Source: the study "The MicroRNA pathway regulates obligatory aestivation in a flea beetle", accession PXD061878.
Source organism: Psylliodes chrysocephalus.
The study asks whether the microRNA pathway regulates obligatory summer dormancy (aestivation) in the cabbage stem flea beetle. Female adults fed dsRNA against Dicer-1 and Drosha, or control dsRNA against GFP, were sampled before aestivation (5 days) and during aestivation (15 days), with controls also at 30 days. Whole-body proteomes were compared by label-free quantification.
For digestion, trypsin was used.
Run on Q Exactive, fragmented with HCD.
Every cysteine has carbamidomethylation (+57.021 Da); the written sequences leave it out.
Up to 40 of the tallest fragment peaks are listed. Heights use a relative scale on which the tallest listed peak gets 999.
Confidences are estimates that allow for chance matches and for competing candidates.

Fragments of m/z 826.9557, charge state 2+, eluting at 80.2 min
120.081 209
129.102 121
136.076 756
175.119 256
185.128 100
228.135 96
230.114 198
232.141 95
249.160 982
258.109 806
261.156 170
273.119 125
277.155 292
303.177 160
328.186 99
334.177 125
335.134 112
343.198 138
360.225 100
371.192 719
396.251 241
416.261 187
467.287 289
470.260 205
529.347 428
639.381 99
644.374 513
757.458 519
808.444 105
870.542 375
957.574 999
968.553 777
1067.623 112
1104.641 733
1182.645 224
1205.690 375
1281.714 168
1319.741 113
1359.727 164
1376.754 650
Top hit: LYGNTFSLIDLLQR
Estimated probability: 0.99
Calculated mass: 1651.8934 Da
Cleavages seen: 12 of 13
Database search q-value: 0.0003
Protein match: Nicotinate phosphoribosyltransferase (PSYICH_LOCUS2535, A0A9P0G5T0)
Measured neutral mass: 1651.897 Da
Stretches of unproven order: L1-Y2
Peak identities: y1 at 175.119; y2 at 303.177; y3 at 416.261; y4 at 529.347; y5 at 644.374; y6 at 757.458; y7 at 870.542; y8 at 957.574; y9 at 1104.641; y10 at 1205.690; y11 at 1319.741; y12 at 1376.754; b2 at 277.155; b3 at 334.177; y12-NH3 at 1359.727; a2 at 249.160; int(GNT) at 273.119; int(YGN) at 335.134; int(DLLQ) at 470.260; immonium F at 120.081; immonium Y at 136.076